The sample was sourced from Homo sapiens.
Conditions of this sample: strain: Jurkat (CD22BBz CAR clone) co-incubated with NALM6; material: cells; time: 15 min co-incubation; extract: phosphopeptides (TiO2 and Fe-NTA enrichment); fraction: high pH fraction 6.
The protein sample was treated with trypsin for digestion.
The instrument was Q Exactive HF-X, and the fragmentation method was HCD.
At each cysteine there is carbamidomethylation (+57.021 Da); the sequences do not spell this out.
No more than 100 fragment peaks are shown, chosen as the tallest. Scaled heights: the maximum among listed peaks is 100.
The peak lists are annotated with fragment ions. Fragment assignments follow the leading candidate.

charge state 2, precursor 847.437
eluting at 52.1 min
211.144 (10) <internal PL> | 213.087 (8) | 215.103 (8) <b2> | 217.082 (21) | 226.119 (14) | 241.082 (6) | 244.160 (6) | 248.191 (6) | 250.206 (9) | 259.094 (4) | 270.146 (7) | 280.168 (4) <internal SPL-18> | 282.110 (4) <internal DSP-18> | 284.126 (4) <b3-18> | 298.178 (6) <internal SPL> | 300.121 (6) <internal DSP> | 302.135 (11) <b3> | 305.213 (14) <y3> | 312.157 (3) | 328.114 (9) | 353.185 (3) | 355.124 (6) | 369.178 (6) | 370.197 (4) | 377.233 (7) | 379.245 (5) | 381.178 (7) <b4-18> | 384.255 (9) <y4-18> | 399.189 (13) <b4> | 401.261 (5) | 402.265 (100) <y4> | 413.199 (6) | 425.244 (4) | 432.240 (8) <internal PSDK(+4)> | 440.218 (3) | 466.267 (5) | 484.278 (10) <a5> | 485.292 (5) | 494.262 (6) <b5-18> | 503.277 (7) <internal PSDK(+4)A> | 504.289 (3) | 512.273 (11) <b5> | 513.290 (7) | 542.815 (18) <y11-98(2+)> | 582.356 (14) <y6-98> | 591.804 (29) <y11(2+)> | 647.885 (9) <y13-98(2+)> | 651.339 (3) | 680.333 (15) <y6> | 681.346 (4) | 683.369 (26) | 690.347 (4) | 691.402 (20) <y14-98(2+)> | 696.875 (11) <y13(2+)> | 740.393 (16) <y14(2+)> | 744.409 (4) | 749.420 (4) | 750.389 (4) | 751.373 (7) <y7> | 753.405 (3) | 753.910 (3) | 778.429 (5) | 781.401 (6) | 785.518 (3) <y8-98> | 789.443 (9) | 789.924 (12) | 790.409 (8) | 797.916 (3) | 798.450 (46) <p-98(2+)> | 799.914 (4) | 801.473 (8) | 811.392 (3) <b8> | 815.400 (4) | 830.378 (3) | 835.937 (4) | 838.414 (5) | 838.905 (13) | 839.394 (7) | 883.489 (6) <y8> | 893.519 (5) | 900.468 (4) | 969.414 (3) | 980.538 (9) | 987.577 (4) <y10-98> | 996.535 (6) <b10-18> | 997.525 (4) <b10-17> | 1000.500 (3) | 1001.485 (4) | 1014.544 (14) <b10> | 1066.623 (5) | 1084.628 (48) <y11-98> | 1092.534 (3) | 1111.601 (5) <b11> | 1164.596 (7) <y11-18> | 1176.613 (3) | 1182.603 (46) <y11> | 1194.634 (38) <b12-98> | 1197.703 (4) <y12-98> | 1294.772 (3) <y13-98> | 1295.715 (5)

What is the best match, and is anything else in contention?
VDSPLPSDK(+4)APT(ph)PPGK(+4)
Confidence: near certain

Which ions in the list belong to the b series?
b2, b3, b4, b5, b8, b10 and b11.